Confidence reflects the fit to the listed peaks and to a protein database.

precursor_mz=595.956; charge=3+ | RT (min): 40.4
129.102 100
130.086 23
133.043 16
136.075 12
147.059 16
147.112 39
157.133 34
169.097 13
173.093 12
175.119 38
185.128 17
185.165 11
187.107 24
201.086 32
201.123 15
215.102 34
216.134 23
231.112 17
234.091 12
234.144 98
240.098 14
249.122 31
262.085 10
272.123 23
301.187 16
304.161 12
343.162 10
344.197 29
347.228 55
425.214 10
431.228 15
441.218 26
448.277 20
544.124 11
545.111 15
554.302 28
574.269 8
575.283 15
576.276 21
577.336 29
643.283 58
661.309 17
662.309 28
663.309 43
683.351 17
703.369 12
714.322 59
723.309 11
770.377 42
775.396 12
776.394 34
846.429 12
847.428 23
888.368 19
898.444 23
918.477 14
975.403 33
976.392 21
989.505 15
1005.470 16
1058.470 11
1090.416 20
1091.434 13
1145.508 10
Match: KVLDANSC[Carbamidomethyl]QSELHER [90%]
PTMs: carbamidomethylation on C8
Formula: C72H120N24O27S
Cleavages seen: 10 of 14
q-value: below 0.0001
Organism: Mus musculus
Interpreted peaks:
imm C(cam)	133.043
y1	175.119
y2	304.161
y3	441.218
y4	554.302
y5	683.351
y12++	723.309
y6	770.377
y7	898.444
y8	1058.470
y9	1145.508

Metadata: The sample material stems from Mus musculus. Recorded for this sample: strain: Pkd1 flox/flox; Pax8rtTA; TetOCre; material: primary kidney cell culture; extract: anti-Anks3 immunoprecipitate, 75 kDa gel band. Digestion was done with trypsin. What were the spectra measured on? Q Exactive Plus.